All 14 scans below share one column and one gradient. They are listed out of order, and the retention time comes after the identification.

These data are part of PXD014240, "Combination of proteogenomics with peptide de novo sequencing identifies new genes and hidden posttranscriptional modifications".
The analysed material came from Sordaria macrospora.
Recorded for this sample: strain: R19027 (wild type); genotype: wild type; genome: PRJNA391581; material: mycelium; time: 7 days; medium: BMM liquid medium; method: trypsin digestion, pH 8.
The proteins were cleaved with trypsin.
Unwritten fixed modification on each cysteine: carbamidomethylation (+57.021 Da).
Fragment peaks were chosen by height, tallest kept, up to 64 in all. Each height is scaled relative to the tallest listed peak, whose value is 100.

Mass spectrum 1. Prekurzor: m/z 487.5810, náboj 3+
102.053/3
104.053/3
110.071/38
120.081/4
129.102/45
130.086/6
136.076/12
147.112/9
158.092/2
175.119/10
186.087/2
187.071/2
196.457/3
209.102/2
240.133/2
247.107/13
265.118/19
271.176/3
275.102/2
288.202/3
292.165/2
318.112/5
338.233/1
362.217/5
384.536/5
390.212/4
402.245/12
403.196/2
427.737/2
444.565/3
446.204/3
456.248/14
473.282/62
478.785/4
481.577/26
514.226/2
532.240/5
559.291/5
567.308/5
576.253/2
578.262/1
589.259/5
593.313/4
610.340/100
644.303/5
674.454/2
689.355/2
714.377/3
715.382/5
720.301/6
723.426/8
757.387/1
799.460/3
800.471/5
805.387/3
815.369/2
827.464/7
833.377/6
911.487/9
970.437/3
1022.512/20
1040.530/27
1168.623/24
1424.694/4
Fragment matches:
104.053  immonium M
110.071  immonium H
136.076  immonium Y
158.092  y1-NH3
175.119  y1
186.087  internal AN
187.071  internal EG
209.102  internal HA
265.118  a2
271.176  y2-NH3
275.102  b2-H2O
288.202  y2
292.165  internal YK
318.112  internal EGM
362.217  y6++
390.212  y10+++
402.245  y3
403.196  b3-H2O
427.737  y7++
444.565  y11+++
446.204  internal KEGM
456.248  y8++
473.282  y4
481.577  parent-H2O+++
532.240  b4-H2O
578.262  b10-H2O++
589.259  b5-H2O
593.313  y5-NH3
610.340  y5
720.301  b6-H2O
723.426  y6
833.377  b7-H2O
911.487  y8
970.437  b8-H2O
1022.512  y9-H2O
1040.530  y9
1168.623  y10
Peptide call: EYKEGMIHANIR
Assignment confidence: 99%
Runners-up: none in contention
tR = 17.6 min

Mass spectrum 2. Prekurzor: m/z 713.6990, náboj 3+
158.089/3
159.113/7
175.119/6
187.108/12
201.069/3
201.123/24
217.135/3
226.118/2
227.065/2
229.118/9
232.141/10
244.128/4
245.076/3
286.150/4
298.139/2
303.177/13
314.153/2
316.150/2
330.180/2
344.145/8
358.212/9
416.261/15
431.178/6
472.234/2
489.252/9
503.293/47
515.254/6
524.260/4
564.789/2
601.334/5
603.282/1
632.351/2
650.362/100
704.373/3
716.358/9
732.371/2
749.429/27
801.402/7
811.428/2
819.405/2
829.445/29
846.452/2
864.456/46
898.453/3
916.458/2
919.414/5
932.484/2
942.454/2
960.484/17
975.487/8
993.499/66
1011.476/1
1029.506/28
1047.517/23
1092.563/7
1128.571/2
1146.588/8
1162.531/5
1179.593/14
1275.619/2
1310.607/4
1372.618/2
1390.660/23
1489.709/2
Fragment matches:
159.113  internal SV-CO
175.119  y1
187.108  internal SV
201.123  a2
227.065  internal ED-H2O
229.118  b2
232.141  y2
244.128  internal DK
245.076  internal ED
286.150  y3-NH3
303.177  y3
316.150  a3
344.145  b3
358.212  internal PFL
416.261  y4
431.178  internal SVED
472.234  b4
489.252  internal PFLM
503.293  y5
515.254  b9-H2O++
524.260  b9++
564.789  b10-H2O++
632.351  y6-H2O
650.362  y6
716.358  b6
749.429  y7
811.428  b7-H2O
829.445  b7
846.452  y8-H2O
864.456  y8
932.484  a8
960.484  b8
975.487  y9-H2O
993.499  y9
1029.506  b9-H2O
1047.517  b9
1092.563  y10
1128.571  b10-H2O
1146.588  b10
1179.593  y11
1275.619  b11
1390.660  b12
1489.709  b13
Peptide call: DLDKPFLMSVEDVFSIAGR
Assignment confidence: 99%
Runners-up: none in contention
tR = 104.5 min

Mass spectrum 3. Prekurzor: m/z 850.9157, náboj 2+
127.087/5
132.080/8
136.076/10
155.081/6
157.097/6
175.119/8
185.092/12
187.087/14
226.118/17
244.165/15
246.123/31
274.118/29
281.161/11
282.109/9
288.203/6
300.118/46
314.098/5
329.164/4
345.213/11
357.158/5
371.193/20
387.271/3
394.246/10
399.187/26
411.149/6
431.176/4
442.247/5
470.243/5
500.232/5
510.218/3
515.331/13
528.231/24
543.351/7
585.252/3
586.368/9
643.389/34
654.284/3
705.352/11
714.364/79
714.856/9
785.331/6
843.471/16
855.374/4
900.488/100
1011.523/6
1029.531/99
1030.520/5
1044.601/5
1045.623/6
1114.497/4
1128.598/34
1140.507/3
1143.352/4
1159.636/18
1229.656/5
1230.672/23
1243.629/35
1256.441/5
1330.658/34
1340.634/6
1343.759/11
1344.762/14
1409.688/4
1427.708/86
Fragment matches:
157.097  internal PS-CO
175.119  y1
185.092  internal PS
246.123  a2
274.118  b2
282.109  internal PSD-H2O
288.203  y2
300.118  internal PSD
387.271  y3
399.187  internal PSDV
431.176  internal SDVE
515.331  y5
528.231  internal PSDVE
585.252  internal PSDVEG
586.368  y6
643.389  y7
654.284  b6-H2O
705.352  y15-H2O++
714.364  y15++
843.471  y9
900.488  y10
1011.523  y11-H2O
1029.531  y11
1128.598  y12
1243.629  y13
1330.658  y14
1409.688  y15-H2O
1427.708  y15
Peptide call: SWPSDVEGEAGAGAVLR
Assignment confidence: 99%
Runners-up: none in contention
Further peaks fit a co-eluting peptide: GPAMLADGTQTIVVTPK/2 at m/z 849.96, with b2 155.081, b3 226.118, y2 244.165, y3 345.213, b4 357.158, b5 470.243, y5 543.351
tR = 56.4 min

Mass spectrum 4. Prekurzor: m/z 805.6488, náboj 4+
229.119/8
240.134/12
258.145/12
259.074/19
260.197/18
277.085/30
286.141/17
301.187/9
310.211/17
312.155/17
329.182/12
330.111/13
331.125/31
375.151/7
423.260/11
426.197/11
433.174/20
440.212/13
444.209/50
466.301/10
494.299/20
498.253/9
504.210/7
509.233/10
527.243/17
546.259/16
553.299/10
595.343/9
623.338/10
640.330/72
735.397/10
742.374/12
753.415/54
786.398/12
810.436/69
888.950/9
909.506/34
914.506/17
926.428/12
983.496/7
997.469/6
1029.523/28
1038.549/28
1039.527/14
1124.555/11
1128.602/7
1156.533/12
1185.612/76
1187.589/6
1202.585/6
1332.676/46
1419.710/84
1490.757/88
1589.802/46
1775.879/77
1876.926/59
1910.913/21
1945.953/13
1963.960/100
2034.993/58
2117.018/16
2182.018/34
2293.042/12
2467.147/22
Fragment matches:
229.119  internal VE
240.134  b3-H2O
258.145  b3
259.074  internal EM(ox)-H2O
260.197  y2
277.085  internal EM(ox)
286.141  internal GVE
301.187  a4
310.211  internal PVL
312.155  internal DPV
329.182  b4
331.125  internal SGAD
375.151  internal STGE
423.260  y3
426.197  b5-H2O
433.174  internal GVEM(ox)
444.209  b5
466.301  internal PVLGV
494.299  y4
595.343  internal PVLGVE
623.338  y5
640.330  b7
735.397  b8-H2O
753.415  b8
786.398  y6
810.436  b9
909.506  b10
914.506  y7
1029.523  y8
1038.549  b11
1128.602  y9
1185.612  y10
1332.676  y11
1419.710  y12
1490.757  y13
1589.802  y14
1775.879  y16
1876.926  y17
1945.953  y18-H2O
1963.960  y18
2034.993  b21
2182.018  y20
2293.042  y21-H2O
2467.147  y23
Peptide call: LSGADPVLGVEM(ox)ASTGEVASFGVDKYEAYLK
Assignment confidence: 99%
Runners-up: none in contention
tR = 80.7 min

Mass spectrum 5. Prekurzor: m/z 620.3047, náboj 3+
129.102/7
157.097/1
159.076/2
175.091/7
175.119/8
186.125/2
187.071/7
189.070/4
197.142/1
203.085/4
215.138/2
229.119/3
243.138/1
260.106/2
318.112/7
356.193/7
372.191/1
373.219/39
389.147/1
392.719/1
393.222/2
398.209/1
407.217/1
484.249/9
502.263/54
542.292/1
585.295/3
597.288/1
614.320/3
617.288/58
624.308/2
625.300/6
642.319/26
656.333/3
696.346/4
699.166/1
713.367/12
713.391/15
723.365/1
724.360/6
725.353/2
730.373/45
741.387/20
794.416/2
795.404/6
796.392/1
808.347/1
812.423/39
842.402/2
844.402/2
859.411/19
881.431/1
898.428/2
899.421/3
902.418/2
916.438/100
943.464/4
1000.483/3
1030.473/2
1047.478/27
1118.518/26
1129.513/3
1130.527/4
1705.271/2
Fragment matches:
129.102  a2
157.097  b2
159.076  internal GE-CO
175.091  internal AM-CO
175.119  y1
186.125  a3
187.071  internal GE
189.070  internal MG
203.085  internal AM
229.119  internal LD
260.106  internal AMG
318.112  internal MGE
356.193  y3-NH3
373.219  y3
389.147  internal AMGE
398.209  b9-NH3++
484.249  y4-H2O
502.263  y4
585.295  b6
614.320  a7
617.288  y5
624.308  b7-H2O
625.300  b7-NH3
642.319  b7
713.391  a8
724.360  b8-NH3
730.373  y6
741.387  b8
794.416  b9-H2O
795.404  b9-NH3
812.423  b9
859.411  y7
898.428  y8-H2O
899.421  y8-NH3
916.438  y8
943.464  b10
1000.483  b11
1047.478  y9
1118.518  y10
1129.513  b12
Peptide call: VGGKENGVAMGELDEPTR
Assignment confidence: 99%
Runners-up: none in contention
tR = 28.7 min

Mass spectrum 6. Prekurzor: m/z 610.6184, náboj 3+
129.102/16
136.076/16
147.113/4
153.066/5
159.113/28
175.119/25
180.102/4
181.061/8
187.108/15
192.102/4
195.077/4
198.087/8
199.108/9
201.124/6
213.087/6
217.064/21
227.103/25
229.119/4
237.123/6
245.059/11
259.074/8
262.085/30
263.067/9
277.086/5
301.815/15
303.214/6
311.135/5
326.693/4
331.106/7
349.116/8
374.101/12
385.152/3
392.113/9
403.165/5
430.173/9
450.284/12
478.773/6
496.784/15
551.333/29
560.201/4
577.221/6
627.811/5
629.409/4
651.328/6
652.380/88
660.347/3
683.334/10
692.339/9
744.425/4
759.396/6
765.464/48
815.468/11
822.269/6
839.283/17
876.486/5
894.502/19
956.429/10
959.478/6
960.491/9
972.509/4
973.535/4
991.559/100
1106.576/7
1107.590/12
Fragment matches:
159.113  internal SV-CO
175.119  y1
187.108  internal SV
198.087  b2-CH4SO
199.108  internal PE-CO
201.124  internal VE-CO
213.087  internal DP
227.103  internal PE
229.119  internal VE
245.059  b2-NH3
259.074  internal EM(ox)-H2O
262.085  b2
277.086  internal EM(ox)
303.214  y2
326.693  y5++
331.106  b3-H2O
349.116  b3
374.101  internal EM(ox)D-H2O
392.113  internal EM(ox)D
430.173  b4-H2O
450.284  y3
551.333  y4
560.201  b5-NH3
577.221  b5
652.380  y5
683.334  y11-NH3++
765.464  y6
822.269  b7-NH3
839.283  b7
876.486  y7-H2O
894.502  y7
973.535  y8-H2O
991.559  y8
1106.576  y9
Peptide call: M(ox)NSVEM(ox)DPEITTFKR
Assignment confidence: 99%
Runners-up: none in contention
tR = 34.2 min

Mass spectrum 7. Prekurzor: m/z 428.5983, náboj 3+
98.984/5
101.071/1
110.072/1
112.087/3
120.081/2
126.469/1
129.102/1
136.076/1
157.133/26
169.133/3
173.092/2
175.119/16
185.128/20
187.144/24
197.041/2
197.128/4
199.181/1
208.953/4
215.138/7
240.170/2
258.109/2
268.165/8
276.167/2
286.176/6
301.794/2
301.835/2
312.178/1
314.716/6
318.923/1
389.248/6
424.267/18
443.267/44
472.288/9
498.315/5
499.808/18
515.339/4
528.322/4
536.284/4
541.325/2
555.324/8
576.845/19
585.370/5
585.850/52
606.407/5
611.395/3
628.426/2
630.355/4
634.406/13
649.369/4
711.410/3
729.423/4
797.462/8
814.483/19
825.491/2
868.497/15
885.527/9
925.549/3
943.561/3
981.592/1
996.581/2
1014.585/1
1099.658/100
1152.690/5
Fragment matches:
112.087  immonium R-NH3
157.133  a2
173.092  internal AT
175.119  y1
185.128  b2
187.144  internal TI-CO
197.128  internal TI-H2O
215.138  internal TI
258.109  internal AGE
268.165  b3-H2O
286.176  b3
314.716  y5++
443.267  y8++
498.315  y4-NH3
499.808  y9++
515.339  y4
541.325  y10-H2O++
576.845  y11-H2O++
585.850  y11++
611.395  y5-NH3
628.426  y5
797.462  y7-NH3
814.483  y7
868.497  y8-NH3
885.527  y8
981.592  y9-NH3
1099.658  y10
1152.690  y11-H2O
Peptide call: IATIAGEIALRR
Assignment confidence: 99%
Runners-up: none in contention
tR = 41.4 min

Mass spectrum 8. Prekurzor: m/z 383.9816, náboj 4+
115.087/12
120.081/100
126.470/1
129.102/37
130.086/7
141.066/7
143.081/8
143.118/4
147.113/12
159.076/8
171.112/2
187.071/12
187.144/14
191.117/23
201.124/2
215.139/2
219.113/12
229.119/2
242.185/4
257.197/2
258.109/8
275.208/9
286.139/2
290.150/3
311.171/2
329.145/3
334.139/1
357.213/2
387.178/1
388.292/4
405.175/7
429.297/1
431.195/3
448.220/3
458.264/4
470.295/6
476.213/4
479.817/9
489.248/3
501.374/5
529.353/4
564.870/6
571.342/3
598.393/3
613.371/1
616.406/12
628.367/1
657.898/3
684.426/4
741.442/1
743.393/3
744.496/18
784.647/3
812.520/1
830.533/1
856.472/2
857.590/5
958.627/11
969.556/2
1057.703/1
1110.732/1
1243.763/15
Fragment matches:
115.087  internal AA-CO
120.081  immonium F
129.102  y1-H2O
130.086  y1-NH3
143.081  internal AA
143.118  internal AV-CO
147.113  y1
159.076  internal AD-CO
171.112  internal AV
187.071  internal AD
187.144  internal TL-CO
191.117  a2
201.124  internal VT
215.139  internal TL
219.113  b2
229.119  internal DI
242.185  internal LK
257.197  y2-H2O
258.109  internal AAD
275.208  y2
286.139  internal DAV
290.150  b3
329.145  internal AADA
357.213  internal LKD
388.292  y3
405.175  b4
429.297  y7++
448.220  a5
458.264  internal TLKD
470.295  internal LKDI
476.213  b5
479.817  y8++
501.374  y4
529.353  y9++
564.870  y10++
598.393  y5-H2O
613.371  y11-H2O++
616.406  y5
657.898  y12++
684.426  y13-H2O++
744.496  y6
857.590  y7
958.627  y8
1057.703  y9
1110.732  y10-H2O
1243.763  y11
Peptide call: FAADAVTLKDIIKK
Assignment confidence: 99%
Runners-up: none in contention
tR = 47.6 min

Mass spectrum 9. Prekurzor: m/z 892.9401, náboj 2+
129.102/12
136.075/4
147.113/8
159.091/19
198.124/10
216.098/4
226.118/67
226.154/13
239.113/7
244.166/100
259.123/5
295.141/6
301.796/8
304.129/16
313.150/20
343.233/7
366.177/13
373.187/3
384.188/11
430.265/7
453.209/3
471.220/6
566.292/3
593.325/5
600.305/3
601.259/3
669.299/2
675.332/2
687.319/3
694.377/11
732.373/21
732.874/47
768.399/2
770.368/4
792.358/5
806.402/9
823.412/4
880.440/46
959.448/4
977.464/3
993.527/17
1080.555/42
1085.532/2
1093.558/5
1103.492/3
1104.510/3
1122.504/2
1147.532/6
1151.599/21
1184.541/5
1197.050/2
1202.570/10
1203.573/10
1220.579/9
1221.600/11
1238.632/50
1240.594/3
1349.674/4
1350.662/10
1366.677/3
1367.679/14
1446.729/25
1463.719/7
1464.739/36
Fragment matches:
129.102  y1-H2O
136.075  immonium Y
147.113  y1
198.124  internal PQ-CO
216.098  internal QS
226.118  internal PQ
226.154  y2-H2O
244.166  y2
295.141  internal PQS-H2O
304.129  b3-H2O
313.150  internal PQS
343.233  y3
373.187  internal FPQ
384.188  internal PQSA
430.265  y4
471.220  internal PQSAS
593.325  y5
675.332  y13-NH3++
687.319  b7-H2O
694.377  y6
732.373  y14++
792.358  b8
806.402  y7-NH3
823.412  y7
880.440  y8
993.527  y9
1080.555  y10
1151.599  y11
1221.600  y12-NH3
1238.632  y12
1349.674  y13-NH3
1366.677  y13
1446.729  y14-NH3
1463.719  y14
Peptide call: SSFPQSASLGETYSVPK
Assignment confidence: 99%
Runners-up: none in contention
tR = 50.1 min

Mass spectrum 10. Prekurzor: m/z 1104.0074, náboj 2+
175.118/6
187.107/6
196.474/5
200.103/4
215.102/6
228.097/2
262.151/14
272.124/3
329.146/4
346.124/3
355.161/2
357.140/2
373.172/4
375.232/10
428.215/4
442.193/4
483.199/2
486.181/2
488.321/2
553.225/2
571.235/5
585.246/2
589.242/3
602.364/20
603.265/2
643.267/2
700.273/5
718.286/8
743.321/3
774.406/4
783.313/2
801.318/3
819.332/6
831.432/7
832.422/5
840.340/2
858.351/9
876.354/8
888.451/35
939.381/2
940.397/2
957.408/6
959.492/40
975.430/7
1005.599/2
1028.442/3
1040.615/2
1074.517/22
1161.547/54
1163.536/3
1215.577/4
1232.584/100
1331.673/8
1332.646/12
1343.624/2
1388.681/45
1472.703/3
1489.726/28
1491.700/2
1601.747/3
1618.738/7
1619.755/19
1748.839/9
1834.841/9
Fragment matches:
175.118  y1
187.107  a2
215.102  b2
262.151  y2
272.124  b3
346.124  internal SEE
355.161  b4-H2O
373.172  b4
375.232  y3
442.193  b5-H2O
488.321  y4
571.235  b6-H2O
589.242  b6
602.364  y5
700.273  b7-H2O
718.286  b7
774.406  y7
801.318  b8-H2O
819.332  b8
831.432  y8
858.351  b9-H2O
876.354  b9
888.451  y9
957.408  b10-H2O
959.492  y10
975.430  b10
1028.442  b11-H2O
1074.517  y11
1161.547  y12
1215.577  y13-NH3
1232.584  y13
1331.673  y14
1388.681  y15
1472.703  y16-NH3
1489.726  y16
1601.747  y17-NH3
1618.738  y17
1834.841  y19
Peptide call: DVGTSEETGVASDAGGGDNLLSR
Assignment confidence: 99%
Runners-up: none in contention
tR = 49.8 min

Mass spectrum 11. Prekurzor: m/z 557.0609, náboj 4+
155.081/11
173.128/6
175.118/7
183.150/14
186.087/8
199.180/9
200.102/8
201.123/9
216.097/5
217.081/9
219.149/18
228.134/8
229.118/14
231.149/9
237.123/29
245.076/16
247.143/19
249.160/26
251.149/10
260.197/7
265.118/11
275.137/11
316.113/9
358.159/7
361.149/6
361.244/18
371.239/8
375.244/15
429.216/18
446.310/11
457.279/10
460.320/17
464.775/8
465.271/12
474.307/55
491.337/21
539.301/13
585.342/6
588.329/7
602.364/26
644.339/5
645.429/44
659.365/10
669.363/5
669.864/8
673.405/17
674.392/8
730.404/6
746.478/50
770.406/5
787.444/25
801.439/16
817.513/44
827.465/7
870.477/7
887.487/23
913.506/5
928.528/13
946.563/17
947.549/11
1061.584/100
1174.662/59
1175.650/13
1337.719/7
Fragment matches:
173.128  internal VT-CO
186.087  internal AN
200.102  internal QA
201.123  internal VT
216.097  internal NT
217.081  internal DE-CO
219.149  internal VF-CO
228.134  internal VQ
229.118  internal LD
237.123  internal TY-CO
245.076  internal DE
247.143  internal VF
260.197  y2
265.118  internal TY
316.113  internal DEA
358.159  internal LDE
361.244  y3
375.244  b3
446.310  a4
457.279  b4-NH3
460.320  y4
464.775  y9-H2O++
465.271  y9-NH3++
474.307  b4
585.342  b5-NH3
602.364  b5
645.429  y6
669.363  y12++
673.405  b6
746.478  y7
787.444  b7
817.513  y8
870.477  b8-H2O
946.563  y9
1061.584  y10
1174.662  y11
1337.719  y12
Peptide call: KVFVQANTYLDEATGKVTLK
Assignment confidence: 99%
Runners-up: none in contention
tR = 48.9 min

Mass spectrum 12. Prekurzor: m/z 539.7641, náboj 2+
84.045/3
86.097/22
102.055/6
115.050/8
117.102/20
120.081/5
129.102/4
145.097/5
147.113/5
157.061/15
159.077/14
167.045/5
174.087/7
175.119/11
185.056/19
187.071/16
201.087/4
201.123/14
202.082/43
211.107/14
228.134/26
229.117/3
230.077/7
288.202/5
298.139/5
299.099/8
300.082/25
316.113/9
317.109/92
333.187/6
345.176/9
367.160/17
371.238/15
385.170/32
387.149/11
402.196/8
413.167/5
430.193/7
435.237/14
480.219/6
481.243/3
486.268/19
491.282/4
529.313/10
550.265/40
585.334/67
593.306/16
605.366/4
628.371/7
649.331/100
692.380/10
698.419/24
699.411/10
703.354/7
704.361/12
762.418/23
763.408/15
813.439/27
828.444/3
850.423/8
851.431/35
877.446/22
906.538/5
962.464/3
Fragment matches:
86.097  immonium L/I
174.087  a2
175.119  y1
185.056  b2-NH3
201.123  internal DI-CO
202.082  b2
229.117  internal DI
230.077  internal ND
288.202  y2
299.099  b3-H2O
300.082  b3-NH3
317.109  b3
371.238  y3-CH4SO
402.196  a4
413.167  b4-NH3
430.193  b4
435.237  y3
486.268  y4-CH4SO
550.265  y4
585.334  y5-CH4SO
649.331  y5
698.419  y6-CH4SO
762.418  y6
877.446  y7
Peptide call: SNDIVDM(ox)IR
Assignment confidence: 99%
Runners-up: none in contention
tR = 34.4 min

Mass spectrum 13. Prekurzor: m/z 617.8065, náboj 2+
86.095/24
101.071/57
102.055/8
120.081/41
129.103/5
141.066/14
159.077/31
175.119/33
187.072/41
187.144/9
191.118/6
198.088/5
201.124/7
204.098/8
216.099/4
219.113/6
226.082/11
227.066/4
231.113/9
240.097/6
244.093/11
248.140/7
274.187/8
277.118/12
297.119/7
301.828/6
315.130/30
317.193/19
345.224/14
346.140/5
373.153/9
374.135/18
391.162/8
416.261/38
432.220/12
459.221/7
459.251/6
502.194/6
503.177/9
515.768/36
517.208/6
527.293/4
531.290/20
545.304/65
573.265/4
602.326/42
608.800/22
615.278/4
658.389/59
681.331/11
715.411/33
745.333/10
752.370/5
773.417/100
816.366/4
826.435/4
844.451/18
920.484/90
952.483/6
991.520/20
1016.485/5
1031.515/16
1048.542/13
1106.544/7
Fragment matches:
86.095  immonium L/I
101.071  immonium Q
102.055  immonium E
120.081  immonium F
159.077  a2
175.119  y1
187.072  b2
274.187  y2
297.119  b3-H2O
315.130  b3
345.224  y3
416.261  y4
515.768  y9-H2O++
527.293  y5-H2O
545.304  y5
608.800  parent-H2O++
658.389  y6
773.417  y7
920.484  y8
1031.515  y9-NH3
1048.542  y9
Peptide call: GEQFDIEAAVR
Assignment confidence: 99%
Runners-up: none in contention
Further peaks fit a co-eluting peptide: QDFELAVDAAR/2 at m/z 617.81, with b2 244.093, y3 317.193, b3 391.162, y4 432.220, y5 531.290, y6 602.326, y7 715.411, y8 844.451, y9 991.520, y10 1106.544
tR = 48.4 min

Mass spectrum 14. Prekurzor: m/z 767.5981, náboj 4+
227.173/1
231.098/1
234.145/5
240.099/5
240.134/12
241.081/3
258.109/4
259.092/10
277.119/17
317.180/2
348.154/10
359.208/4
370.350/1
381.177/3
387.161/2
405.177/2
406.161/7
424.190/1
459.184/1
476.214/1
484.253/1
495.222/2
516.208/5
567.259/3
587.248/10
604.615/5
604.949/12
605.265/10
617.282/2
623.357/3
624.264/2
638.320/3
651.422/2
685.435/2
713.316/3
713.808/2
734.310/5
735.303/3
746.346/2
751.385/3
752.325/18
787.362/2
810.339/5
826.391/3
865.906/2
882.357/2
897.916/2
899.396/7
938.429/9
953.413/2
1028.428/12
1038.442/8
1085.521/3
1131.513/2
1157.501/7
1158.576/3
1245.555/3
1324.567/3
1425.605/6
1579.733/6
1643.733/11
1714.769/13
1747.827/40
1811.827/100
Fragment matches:
231.098  internal TE
234.145  y2
240.099  b2-H2O
240.134  internal PAA
241.081  b2-NH3
258.109  b2
259.092  internal EE
277.119  internal FE
317.180  y3-CH4SO
348.154  internal FEA
381.177  y3
387.161  b3-H2O
405.177  b3
406.161  internal FEE
476.214  internal QFEA
495.222  internal FEAF
516.208  b4-H2O
567.259  y4
587.248  b5-H2O
604.615  y15+++
605.265  b5
713.316  y11++
734.310  b6-H2O
735.303  b6-NH3
746.346  y6-CH4SO
752.325  b6
810.339  y6
882.357  b7-NH3
897.916  y15-NH3++
899.396  b7
938.429  y7
1028.428  b8
1324.567  y10
1425.605  y11
1579.733  y13-CH4SO
1643.733  y13
1714.769  y14
1747.827  y15-CH4SO
1811.827  y15
Peptide call: EQFEAFFEEVPAAFTEQEKNEWM(ox)SK
Assignment confidence: 99%
Runners-up: none in contention
tR = 86.5 min